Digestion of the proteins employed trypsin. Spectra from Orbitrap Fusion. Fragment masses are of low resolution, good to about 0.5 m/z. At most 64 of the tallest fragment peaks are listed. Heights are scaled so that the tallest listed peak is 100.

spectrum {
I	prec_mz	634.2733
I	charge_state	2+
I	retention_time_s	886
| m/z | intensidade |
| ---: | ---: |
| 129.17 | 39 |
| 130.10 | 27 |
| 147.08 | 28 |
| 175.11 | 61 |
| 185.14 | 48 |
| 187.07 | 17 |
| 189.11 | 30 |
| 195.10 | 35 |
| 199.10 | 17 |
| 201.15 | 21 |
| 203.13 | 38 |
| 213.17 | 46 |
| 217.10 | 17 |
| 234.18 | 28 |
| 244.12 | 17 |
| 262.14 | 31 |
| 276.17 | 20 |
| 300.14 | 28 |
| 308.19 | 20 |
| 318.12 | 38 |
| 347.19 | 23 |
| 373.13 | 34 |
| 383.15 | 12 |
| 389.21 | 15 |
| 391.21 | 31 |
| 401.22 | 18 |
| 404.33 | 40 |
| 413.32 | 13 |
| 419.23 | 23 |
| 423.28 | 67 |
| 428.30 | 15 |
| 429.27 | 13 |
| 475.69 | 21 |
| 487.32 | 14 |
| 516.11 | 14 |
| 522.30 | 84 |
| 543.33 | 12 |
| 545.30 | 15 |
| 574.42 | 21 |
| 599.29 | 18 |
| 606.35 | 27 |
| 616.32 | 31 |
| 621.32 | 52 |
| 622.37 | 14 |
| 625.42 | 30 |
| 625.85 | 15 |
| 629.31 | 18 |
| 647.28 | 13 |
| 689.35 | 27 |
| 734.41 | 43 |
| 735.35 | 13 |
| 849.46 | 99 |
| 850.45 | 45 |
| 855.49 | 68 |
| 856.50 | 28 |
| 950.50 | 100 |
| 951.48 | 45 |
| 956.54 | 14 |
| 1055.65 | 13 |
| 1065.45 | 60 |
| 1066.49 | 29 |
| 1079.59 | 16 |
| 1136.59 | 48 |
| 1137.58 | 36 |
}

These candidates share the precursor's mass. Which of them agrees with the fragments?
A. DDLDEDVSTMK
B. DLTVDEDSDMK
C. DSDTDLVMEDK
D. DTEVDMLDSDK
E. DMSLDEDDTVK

Result: C, DSDTDLVMEDK. The counts of b and y ions that match are 1 for A, 2 for B, 14 for C, 3 for D and 2 for E.

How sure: very strong, 99%
Fragment annotation:
147.08	y1
262.14	y2
391.21	y3
522.30	y4
621.32	y5
734.41	y6
849.46	y7
950.50	y8
475.69	y8++
1065.45	y9
203.13	b2
318.12	b3
419.23	b4
647.28	b6
129.17	y1-H2O
244.12	y2-H2O
185.14	b2-H2O
300.14	b3-H2O
401.22	b4-H2O
516.11	b5-H2O
629.31	b6-H2O
175.11	a2
625.42	precursor-H2O++
622.37	y5 iso1
735.35	y6 iso1
850.45	y7 iso1
951.48	y8 iso1
1066.49	y9 iso1